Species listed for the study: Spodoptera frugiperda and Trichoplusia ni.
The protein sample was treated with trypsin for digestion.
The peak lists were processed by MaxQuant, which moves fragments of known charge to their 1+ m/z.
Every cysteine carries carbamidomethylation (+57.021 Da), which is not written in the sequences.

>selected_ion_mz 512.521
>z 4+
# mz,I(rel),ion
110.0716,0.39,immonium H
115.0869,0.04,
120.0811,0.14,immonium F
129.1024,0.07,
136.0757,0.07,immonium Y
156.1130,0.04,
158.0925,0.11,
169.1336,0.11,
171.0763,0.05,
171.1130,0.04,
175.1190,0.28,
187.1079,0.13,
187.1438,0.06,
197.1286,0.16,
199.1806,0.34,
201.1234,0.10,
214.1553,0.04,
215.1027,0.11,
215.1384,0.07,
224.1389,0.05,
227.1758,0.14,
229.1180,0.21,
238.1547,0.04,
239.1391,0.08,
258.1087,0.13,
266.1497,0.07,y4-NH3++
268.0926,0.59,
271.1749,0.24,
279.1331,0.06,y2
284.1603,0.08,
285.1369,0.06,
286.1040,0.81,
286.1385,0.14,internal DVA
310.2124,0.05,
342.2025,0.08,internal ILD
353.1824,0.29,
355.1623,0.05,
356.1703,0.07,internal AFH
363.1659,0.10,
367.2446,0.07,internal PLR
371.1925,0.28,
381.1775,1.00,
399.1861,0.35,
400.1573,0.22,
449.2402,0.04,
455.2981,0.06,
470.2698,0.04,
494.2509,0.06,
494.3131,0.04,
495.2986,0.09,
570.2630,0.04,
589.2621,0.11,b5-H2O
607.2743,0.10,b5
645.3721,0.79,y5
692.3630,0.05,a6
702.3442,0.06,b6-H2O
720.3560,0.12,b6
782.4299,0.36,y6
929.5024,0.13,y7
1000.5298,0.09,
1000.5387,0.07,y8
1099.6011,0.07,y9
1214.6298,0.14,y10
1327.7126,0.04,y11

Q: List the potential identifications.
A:
1. KFDESILDVAFHPLRPY (confidence 0.99)

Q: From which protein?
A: SFRICE_002609 (LOC118265212, A0A2H1VCR1, Spodoptera frugiperda), residues 652 to 668; number of other genes with the same peptide: 1.